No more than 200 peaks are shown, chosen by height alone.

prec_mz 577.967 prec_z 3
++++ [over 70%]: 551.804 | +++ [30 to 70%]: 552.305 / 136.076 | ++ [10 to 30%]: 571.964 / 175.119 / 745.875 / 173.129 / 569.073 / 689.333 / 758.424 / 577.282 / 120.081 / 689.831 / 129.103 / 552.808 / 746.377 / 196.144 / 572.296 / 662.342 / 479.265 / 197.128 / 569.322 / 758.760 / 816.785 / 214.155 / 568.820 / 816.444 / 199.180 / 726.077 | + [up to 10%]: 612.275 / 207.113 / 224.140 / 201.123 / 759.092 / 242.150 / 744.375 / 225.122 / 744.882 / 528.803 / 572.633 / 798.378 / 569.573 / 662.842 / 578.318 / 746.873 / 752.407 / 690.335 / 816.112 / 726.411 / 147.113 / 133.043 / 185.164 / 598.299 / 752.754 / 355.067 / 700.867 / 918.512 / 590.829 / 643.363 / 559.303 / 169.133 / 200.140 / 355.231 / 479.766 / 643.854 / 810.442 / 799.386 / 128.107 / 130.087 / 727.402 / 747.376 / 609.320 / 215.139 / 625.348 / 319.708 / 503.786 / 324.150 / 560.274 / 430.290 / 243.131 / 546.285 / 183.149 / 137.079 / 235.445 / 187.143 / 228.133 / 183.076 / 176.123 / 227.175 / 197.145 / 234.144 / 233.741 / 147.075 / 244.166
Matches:
* QLIC(cam)DPSYIPDRVR: 0.99
Formula: C75H122N22O23S
Theoretical neutral mass: 1730.8774 Da
Matched intensity: 50%
Bonds covered: 7 of 13
Measured neutral mass: 1730.879 Da
Stretches of unproven order: Q1-L2, P6-S7, Y8-D11, R12-V13
Matched peaks: {"133.043": "immonium C(cam)", "136.076": "immonium Y", "137.079": "immonium Y iso1", "175.119": "y1+", "176.123": "y1+ iso1", "199.180": "internal LI-CO", "214.155": "a2+", "224.140": "b2-H2O+", "225.122": "b2-NH3+", "227.175": "internal LI", "242.150": "b2+", "355.231": "b3+", "430.290": "y3+", "551.804": "y9++", "552.305": "y9++ iso1", "552.808": "y9++ iso2", "571.964": "prec-H2O+++", "572.296": "prec-H2O+++ iso1", "572.633": "prec-H2O+++ iso2", "609.320": "y10++", "612.275": "b5-H2O+", "625.348": "y5-NH3+", "689.333": "y11++", "689.831": "y11++ iso1", "690.335": "y11++ iso2", "745.875": "y12++", "746.377": "y12++ iso1", "746.873": "y12++ iso2", "747.376": "y12++ iso3", "918.512": "y7+"}

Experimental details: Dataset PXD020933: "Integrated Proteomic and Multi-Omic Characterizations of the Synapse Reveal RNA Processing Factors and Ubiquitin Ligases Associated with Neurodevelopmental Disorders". Species in the dataset: Homo sapiens and Mus musculus. The study maps the composition of the excitatory synapse by proteomics of postsynaptic density (PSD) preparations from human iPSC-derived induced neurons and third-trimester fetal human cortex. It also maps the interactors of the neurodevelopmental disorder proteins CUL3 and DDX3X by immunoprecipitation from adult mouse cortex, with IgG as control. The sample: material: fetal cortex; time: third trimester; extract: postsynaptic density fraction. Protein digestion was performed with trypsin. Run on Q Exactive, fragmented with HCD.